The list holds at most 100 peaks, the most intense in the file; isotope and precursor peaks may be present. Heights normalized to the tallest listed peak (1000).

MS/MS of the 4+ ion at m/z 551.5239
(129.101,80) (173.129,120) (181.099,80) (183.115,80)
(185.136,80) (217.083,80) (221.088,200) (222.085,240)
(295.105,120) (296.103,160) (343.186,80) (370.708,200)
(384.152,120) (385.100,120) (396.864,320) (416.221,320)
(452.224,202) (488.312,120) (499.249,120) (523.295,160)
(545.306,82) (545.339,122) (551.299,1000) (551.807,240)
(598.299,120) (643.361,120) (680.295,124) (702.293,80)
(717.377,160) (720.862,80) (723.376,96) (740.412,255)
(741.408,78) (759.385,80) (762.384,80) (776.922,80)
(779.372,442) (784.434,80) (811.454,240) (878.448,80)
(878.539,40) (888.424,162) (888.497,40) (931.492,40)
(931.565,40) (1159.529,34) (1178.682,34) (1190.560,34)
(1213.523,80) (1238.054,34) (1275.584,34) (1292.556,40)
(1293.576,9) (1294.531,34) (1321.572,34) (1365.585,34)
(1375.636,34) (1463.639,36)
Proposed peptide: KYGTSAGNVGDEGGVAPNIGSPR (very likely)
Modified residues: none | Elemental formula: C92H147N29O34 | Monoisotopic mass: 2202.0665 Da | Error: -0.0 ppm | Neutral mass: 2202.066 Da
Annotated peaks:
416.221  y4+
643.361  y6+
740.412  y7+
370.708  y7++
811.454  y8+
779.372  b8+
878.448  b9+
1293.576  b14+
723.376  y7-NH3+
1275.584  b14-H2O+
1375.636  b15-NH3+

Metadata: Sample conditions: organism: Schwanniomyces etchellsii; strain: CECT 11406; material: yeast cells. Digestion of the proteins employed trypsin. Source instrument: TripleTOF 6600+.